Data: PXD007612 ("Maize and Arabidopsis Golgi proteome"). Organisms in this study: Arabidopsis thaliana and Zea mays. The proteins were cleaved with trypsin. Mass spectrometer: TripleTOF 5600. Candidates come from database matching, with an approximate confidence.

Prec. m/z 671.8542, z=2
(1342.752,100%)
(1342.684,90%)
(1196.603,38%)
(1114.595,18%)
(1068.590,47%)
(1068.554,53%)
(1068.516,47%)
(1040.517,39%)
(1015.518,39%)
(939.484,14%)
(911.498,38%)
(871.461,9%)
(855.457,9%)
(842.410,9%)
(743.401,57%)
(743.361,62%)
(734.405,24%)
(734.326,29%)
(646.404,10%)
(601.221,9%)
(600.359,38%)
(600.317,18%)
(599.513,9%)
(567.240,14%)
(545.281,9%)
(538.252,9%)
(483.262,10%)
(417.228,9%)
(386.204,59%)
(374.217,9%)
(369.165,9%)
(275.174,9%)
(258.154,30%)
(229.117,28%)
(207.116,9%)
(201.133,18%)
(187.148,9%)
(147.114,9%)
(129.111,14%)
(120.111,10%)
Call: DLVGSRDPVEQK
Probability correct: 99%
Close rivals: none
PTMs: none; Formula: C56H95N17O21; Theoretical neutral mass: 1341.6888 Da; Precursor error: +3.7 ppm; Intensity explained: 49%; Cleavages seen: 7 of 11; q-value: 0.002; Observed mass: 1341.694 Da
Identified fragments: 129.11 is immonium R | 147.11 is y1 | 229.12 is b2 | 258.15 is y2-NH3 | 275.17 is y2 | 386.20 is y3-H2O | 600.32 is y5 | 743.36 is b7 | 871.46 is y7 | 911.50 is a9 | 939.48 is b9 | 1015.52 is y9 | 1068.52 is b10 | 1114.60 is y10 | 1196.60 is b11 | 1342.68 is p